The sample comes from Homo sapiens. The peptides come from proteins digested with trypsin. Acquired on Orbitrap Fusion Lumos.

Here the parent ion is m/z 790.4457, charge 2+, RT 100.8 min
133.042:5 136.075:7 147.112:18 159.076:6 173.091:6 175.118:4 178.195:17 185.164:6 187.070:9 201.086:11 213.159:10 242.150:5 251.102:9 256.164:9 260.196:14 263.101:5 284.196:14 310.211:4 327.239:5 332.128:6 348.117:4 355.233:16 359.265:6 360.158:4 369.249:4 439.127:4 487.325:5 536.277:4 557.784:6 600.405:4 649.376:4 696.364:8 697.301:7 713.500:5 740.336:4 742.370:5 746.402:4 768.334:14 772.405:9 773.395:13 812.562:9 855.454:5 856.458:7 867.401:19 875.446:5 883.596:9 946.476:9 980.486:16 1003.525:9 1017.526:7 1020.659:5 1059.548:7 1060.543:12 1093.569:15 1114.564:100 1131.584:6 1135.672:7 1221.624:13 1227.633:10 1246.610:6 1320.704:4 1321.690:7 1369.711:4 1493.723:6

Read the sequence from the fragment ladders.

With a charge of 2+, the precursor at m/z 790.4457 amounts to 1578.877 Da as a neutral molecule.

y ladder, read from the C-terminal end, beginning with water plus a proton (19.018):
y1 147.112: +128.094 = K
y2 260.196: +113.084 = L/I
y3 359.265: +99.069 = V
y4 487.325: +128.060 = Q
y5 600.405: +113.080 = L/I
y6 713.500: +113.095 = L/I
y7 812.562: +99.062 = V
y8 883.596: +71.034 = A
y9 1020.659: +137.063 = H
y10 1135.672: +115.013 = D
What is left from the last y ion to MH+: 444.21 = an unassigned stretch

Reading the b ions from the N-terminus, with a proton (1.007) as the start:
b2 201.086: +200.079 = a gap consistent with A + E
b3 332.128: +131.042 = M
b 697.301: +365.173 = an unassigned stretch
b 768.334: +71.033 = A
b 867.401: +99.067 = V
b 980.486: +113.085 = L/I
b 1093.569: +113.083 = L/I
b 1221.624: +128.055 = Q
b 1320.704: +99.080 = V
Interval from the last b ion to the full peptide (MH+ less H2O): 241.17 = a gap consistent with K + L/I

The complement of y 1135.672 lies 113.09 from b 332.128: L/I

That gives <200.079>MLDHAVLLQVLK; these steps do not settle the rest. Any L could be I.

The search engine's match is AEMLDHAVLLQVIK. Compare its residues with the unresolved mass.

200.079 Da is AE, whose residues add up to 200.080.
Whole peptide: calculated 1578.880 Da, measured 1578.877.

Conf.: almost certain
What each peak is: 147.112 [y1]; 260.196 [y2]; 359.265 [y3]; 487.325 [y4]; 600.405 [y5]; 713.500 [y6]; 812.562 [y7]; 883.596 [y8]; 1020.659 [y9]; 1135.672 [y10]; 201.086 [b2]; 332.128 [b3]; 697.301 [b6]; 768.334 [b7]; 867.401 [b8]; 980.486 [b9]; 1093.569 [b10]; 1221.624 [b11]; 1320.704 [b12]; 746.402 [y13-NH3++]; 173.091 [a2]; 740.336 [a7]; 284.196 [int(AVL)]; 355.233 [int(LLQ)]; 360.158 [int(MLD)]